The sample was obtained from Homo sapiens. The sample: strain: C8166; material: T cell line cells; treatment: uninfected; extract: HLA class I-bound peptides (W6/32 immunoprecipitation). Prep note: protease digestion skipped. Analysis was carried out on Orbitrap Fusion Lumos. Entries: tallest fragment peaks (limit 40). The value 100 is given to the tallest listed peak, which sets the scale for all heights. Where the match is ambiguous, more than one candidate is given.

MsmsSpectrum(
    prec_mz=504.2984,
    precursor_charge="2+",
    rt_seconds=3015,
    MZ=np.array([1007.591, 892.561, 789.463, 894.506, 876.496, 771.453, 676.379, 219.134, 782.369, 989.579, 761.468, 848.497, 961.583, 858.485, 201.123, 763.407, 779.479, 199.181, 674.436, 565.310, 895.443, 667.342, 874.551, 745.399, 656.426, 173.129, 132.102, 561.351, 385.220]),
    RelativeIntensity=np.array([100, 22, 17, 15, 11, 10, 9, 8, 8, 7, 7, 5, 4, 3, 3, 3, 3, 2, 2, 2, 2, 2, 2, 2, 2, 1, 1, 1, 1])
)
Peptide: DLRYKLSL [0.99]
Elemental formula: C46H78N12O13; Mass error: +1.1 ppm; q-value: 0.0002; Protein: Ubiquitin-conjugating enzyme E2 C (UBE2C, O00762); Position in protein: 76-83; Protein's organism: Homo sapiens; Precursor neutral mass: 1006.582 Da; Stretches of unproven order: Y4-K5
Peak identities: y1 132.102; a2 201.123; y2 219.134; b3 385.220; internal LRYK 561.351; b5 676.379; y6-H2O 761.468; b6-H2O 771.453; y6 779.479; b6 789.463; a7 848.497; b7-H2O 858.485; y7-H2O 874.551; b7 876.496; y7 892.561; precursor 1007.591